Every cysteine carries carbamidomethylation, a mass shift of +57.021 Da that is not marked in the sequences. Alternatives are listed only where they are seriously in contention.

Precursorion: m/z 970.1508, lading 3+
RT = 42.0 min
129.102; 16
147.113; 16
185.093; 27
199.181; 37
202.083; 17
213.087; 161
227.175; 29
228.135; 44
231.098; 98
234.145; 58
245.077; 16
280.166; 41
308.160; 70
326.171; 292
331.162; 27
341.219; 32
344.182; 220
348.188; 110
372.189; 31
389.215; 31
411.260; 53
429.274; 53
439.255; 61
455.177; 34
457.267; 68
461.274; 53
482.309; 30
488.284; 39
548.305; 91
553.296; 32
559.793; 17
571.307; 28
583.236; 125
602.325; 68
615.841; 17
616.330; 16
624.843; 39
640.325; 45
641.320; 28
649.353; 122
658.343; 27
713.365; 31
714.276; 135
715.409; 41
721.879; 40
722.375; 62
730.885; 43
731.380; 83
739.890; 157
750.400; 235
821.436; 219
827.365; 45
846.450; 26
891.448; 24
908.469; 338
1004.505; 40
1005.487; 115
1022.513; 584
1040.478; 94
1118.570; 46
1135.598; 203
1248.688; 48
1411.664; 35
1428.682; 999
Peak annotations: 1022.513 y10; 908.469 y9; 326.171 PVE internal; 750.400 y7; 344.182 ETL internal; 821.436 y8; 1135.598 y11; 213.087 ET-H2O internal; 739.890 y14²⁺; 649.353 y6; 1005.487 y10-NH3; 348.188 y3; 231.098 ET internal; 548.305 y5; 731.380 y14-NH3²⁺; 308.160 PVE-H2O internal; 457.267 ETLL internal; 439.255 PVEL internal; 234.145 y2; 461.274 y4; 1248.688 y12; 1118.570 y11-NH3; 228.135 LN internal; 730.885 y14-H2O²⁺; 1004.505 y10-H2O; 624.843 y12²⁺; 199.181 LL-CO internal; 341.219 LLN internal; 227.175 LL internal; 641.320 PVELSD internal; 331.162 y3-NH3; 891.448 y9-NH3; 202.083 NS internal; 615.841 y12-H2O²⁺; 559.793 y11-NH3²⁺; 129.102 y1-H2O; 147.113 y1; 616.330 y12-NH3²⁺
What it could be:
  (carb)-TDMSRPVELSDRETLLNSATTSLNSK (almost certain)
PTMs: carbamylation on the N-terminus
Matched intensity: 64%
Bonds covered: 13 of 25
From protein: T-complex protein 1 subunit delta (CCT4, P50991)
Protein positions: 149-174
Measured neutral mass: 2907.431 Da

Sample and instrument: Sample from Homo sapiens. Fragmentation was done with HCD.